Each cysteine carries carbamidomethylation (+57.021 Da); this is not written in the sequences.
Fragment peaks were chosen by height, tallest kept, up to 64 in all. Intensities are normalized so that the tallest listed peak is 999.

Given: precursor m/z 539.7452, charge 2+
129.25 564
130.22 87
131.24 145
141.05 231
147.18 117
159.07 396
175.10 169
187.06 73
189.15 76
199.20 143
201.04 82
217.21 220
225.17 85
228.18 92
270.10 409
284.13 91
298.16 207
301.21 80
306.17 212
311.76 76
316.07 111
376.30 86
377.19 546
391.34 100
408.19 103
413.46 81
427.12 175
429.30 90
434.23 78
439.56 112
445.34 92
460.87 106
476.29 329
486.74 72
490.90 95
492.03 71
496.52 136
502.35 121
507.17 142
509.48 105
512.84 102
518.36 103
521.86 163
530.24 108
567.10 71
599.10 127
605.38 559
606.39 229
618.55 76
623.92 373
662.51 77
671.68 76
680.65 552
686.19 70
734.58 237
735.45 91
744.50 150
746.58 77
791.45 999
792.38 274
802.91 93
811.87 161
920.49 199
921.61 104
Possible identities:
- ASEGEEVAMR (99%)
Modifications: none
Chemical formula: C42H71N13O18S
Calculated monoisotopic mass: 1077.4761 Da
Matched intensity: 42%
Cleavages seen: 7 of 9
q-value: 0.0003
Order taken from the database: A1-S2, G4-E5
Peaks accounted for: 175.10 [y1], 306.17 [y2], 377.19 [y3], 476.29 [y4], 605.38 [y5], 791.45 [y7], 920.49 [y8], 460.87 [y8^2], 159.07 [b2], 141.05 [b2-18], 270.10 [b3-18], 606.39 [y5 iso1], 792.38 [y7 iso1], 921.61 [y8 iso1]

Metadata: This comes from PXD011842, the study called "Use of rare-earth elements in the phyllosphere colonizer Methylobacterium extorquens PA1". Biological source: Methylorubrum extorquens PA1. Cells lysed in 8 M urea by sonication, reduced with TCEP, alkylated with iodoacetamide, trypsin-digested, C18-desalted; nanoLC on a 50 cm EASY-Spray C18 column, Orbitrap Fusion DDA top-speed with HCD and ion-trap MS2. Recorded for this sample: strain: PA1; material: bacterial cells. Digestion enzyme: trypsin. Fragmentation: HCD; instrument: Orbitrap Fusion. Fragment m/z values are accurate only to about 0.5.